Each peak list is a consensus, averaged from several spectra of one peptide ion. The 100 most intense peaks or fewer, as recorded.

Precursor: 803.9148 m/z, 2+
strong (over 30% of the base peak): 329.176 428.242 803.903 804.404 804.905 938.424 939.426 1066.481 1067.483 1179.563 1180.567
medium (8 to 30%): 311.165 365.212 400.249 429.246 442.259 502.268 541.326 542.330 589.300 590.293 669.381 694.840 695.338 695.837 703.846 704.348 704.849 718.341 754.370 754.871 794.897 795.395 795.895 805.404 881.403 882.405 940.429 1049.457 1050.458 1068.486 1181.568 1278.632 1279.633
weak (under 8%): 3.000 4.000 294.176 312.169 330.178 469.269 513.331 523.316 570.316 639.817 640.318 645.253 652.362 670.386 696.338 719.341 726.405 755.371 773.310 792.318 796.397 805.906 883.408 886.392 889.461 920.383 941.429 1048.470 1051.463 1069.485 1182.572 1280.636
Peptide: VTQVIQGYESHAFK 99%
Formula: C73H111N19O22 | Calculated monoisotopic mass: 1605.8151 Da
Peak labels:
- y2+ +FK, 294.176
- y3+ +A, 365.212
- y4+ +H, 502.268
- y5+ +S, 589.300
- y6+ +E, 718.341
- y7+ +Y, 881.403
- y8+ +G, 938.424
- y9+ +Q, 1066.481
- y10+ +I, 1179.563
- y11+ +V, 1278.632
- y11++, 639.817
- y12++ +Q, 703.846
- y13++ +T, 754.370
- b3+ +VTQ, 329.176
- b4+ +V, 428.242
- b5+ +I, 541.326
- b6+ +Q, 669.381
- b7+ +G, 726.405
- b8+ +Y, 889.461
- y9-H2O+, 1048.470
- y9-NH3+, 1049.457
- y12-H2O++, 694.840
- y12-NH3++, 695.338
- b3-H2O+, 311.165
- b5-H2O+, 523.316
- b6-NH3+, 652.362
- a4+, 400.249
- a5+, 513.331
- p-H2O++, 794.897
- p-NH3++, 795.395
- p++, 803.903
- int(TQVI), 442.259
- int(QVIQ), 469.269
- b3-H2O+ M+1, 312.169
- b3+ M+1, 330.178
- b4+ M+1, 429.246
- b5+ M+1, 542.330
- y5+ M+1, 590.293
- y11++ M+1, 640.318
- b6+ M+1, 670.386
- y12-NH3++ M+1, 695.837
- y12-NH3++ M+2, 696.338
- y12++ M+1, 704.348
- y12++ M+2, 704.849
- y6+ M+1, 719.341
- y13++ M+1, 754.871
- y13++ M+2, 755.371
- p-NH3++ M+1, 795.895
- p-NH3++ M+2, 796.397
- p++ M+1, 804.404
- p++ M+2, 804.905
- p++ M+3, 805.404
- y7+ M+1, 882.405
- y7+ M+2, 883.408
- y8+ M+1, 939.426
- y8+ M+2, 940.429
- y8+ M+3, 941.429
- y9-NH3+ M+1, 1050.458
- y9-NH3+ M+2, 1051.463
- y9+ M+1, 1067.483
- y9+ M+2, 1068.486
- y9+ M+3, 1069.485
- y10+ M+1, 1180.567
- y10+ M+2, 1181.568
- y10+ M+3, 1182.572
- y11+ M+1, 1279.633
- y11+ M+2, 1280.636

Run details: Sample source (organism): Zea mays. Spectra were acquired by CID fragmentation.